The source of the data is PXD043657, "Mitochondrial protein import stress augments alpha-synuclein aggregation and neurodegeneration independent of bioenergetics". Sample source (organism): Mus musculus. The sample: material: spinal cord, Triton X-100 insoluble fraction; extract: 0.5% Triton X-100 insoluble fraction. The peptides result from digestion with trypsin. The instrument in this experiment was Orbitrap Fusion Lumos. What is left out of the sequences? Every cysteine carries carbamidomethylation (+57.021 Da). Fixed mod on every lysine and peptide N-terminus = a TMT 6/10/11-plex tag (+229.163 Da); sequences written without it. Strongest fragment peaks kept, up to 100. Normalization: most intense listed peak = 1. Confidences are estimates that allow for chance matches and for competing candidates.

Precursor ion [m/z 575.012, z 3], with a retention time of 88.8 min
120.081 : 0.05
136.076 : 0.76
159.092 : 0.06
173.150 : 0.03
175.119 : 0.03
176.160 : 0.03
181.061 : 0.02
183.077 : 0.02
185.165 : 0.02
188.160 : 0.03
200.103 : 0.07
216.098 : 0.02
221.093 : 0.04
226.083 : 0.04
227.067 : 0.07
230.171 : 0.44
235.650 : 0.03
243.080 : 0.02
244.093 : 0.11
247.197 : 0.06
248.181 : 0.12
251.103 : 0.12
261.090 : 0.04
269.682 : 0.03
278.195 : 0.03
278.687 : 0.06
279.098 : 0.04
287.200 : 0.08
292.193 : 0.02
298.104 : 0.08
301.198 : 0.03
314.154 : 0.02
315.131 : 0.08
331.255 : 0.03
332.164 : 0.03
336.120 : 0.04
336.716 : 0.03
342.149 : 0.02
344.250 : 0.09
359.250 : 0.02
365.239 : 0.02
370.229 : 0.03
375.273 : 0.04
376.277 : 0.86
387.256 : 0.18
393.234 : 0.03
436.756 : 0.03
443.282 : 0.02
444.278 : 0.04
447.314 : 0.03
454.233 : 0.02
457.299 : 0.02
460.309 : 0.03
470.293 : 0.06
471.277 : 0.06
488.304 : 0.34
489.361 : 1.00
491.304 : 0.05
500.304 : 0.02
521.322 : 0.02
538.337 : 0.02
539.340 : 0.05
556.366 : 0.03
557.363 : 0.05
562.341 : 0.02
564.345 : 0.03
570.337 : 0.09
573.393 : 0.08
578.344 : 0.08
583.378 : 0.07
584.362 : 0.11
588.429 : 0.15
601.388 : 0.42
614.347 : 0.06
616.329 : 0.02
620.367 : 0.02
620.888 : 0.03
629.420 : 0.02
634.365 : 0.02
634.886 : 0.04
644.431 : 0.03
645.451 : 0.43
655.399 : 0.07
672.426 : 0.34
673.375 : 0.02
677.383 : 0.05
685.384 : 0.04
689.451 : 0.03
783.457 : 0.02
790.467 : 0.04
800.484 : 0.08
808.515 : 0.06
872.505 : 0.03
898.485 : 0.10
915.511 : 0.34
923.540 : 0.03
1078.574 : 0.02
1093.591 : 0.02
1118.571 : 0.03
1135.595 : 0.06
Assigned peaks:
376.277  y1
489.361  y2
588.429  y3
645.451  y4
808.515  y5
923.540  y6
387.256  b1
488.304  b2
601.388  b3
301.198  b3 2+
672.426  b4
336.716  b4 2+
800.484  b5
915.511  b6
1078.574  b7
1135.595  b8
359.250  y1-NH3
470.293  b2-H2O
471.277  b2-NH3
235.650  b2-H2O 2+
583.378  b3-H2O
584.362  b3-NH3
292.193  b3-H2O 2+
655.399  b4-NH3
783.457  b5-NH3
898.485  b6-NH3
1118.571  b8-NH3
460.309  a2
573.393  a3
644.431  a4
200.103  AQ internal
216.098  QD-CO internal
221.093  YG internal
244.093  QD internal
251.103  DY-CO internal
279.098  DY internal
315.131  AQD internal
336.120  DYG internal
136.076  imm(Y)
230.171  tag ion
Likeliest peptide: R[+0.9840]TIAQDYGVLK
Confidence: 0.90
Molecular formula: C72[13C]8H133N17[15N]2O22
Calculated mass: 1722.0082 Da
Explained intensity: 75%
Bonds covered: 10 of 10
From protein: Peroxiredoxin-1 (Prdx1, P35700)
Precursor neutral mass: 1722.014 Da
Stretches of unproven order: none